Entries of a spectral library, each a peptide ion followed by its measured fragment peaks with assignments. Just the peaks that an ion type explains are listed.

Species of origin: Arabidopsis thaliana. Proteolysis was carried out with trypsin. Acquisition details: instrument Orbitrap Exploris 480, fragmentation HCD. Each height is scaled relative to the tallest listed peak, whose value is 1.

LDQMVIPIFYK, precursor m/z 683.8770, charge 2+
120.081 [0.88] "immonium F" / 136.076 [0.16] "immonium Y" / 147.113 [0.17] "y1" / 229.119 [0.15] "b2" /
310.175 [0.14] "y2" / 339.167 [0.37] "b3-H2O" / 357.178 [0.37] "b3" / 457.245 [0.29] "y3" /
667.382 [1.00] "y5" / 780.467 [0.37] "y6" / 879.535 [0.28] "y7" / 1010.577 [0.21] "y8"
Est. probability: 99%

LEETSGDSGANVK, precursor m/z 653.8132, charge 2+
129.103 [0.07] "y1-H2O" / 130.087 [0.04] "y1-NH3" / 147.113 [0.14] "y1" / 189.088 [0.02] "int. TS" /
203.103 [0.06] "int. ET-CO" / 213.088 [0.08] "int. ET-H2O" / 215.140 [1.00] "a2" / 231.098 [0.10] "int. ET" /
241.082 [0.06] "int. EE-H2O" / 243.110 [0.03] "int. GAN" / 243.135 [0.95] "b2" / 246.182 [0.07] "y2" /
259.093 [0.11] "int. EE" / 260.089 [0.04] "int. SGD" / 330.142 [0.02] "int. SGAN" / 342.130 [0.07] "int. EET-H2O" /
343.199 [0.05] "y3-NH3" / 360.141 [0.05] "int. EET" / 360.226 [0.13] "y3" / 372.177 [0.14] "b3" /
431.262 [0.07] "y4" / 455.215 [0.03] "b4-H2O" / 473.226 [0.03] "b4" / 488.284 [0.15] "y5" /
575.316 [0.39] "y6" / 690.342 [0.14] "y7" / 747.365 [0.54] "y8" / 816.389 [0.04] "y9-H2O" /
834.397 [0.68] "y9" / 917.434 [0.05] "y10-H2O" / 935.445 [0.64] "y10" / 1046.478 [0.16] "y11-H2O" /
1064.488 [0.62] "y11" / 1175.531 [0.05] "y12-H2O" / 1193.530 [0.15] "y12"
Est. probability: 90%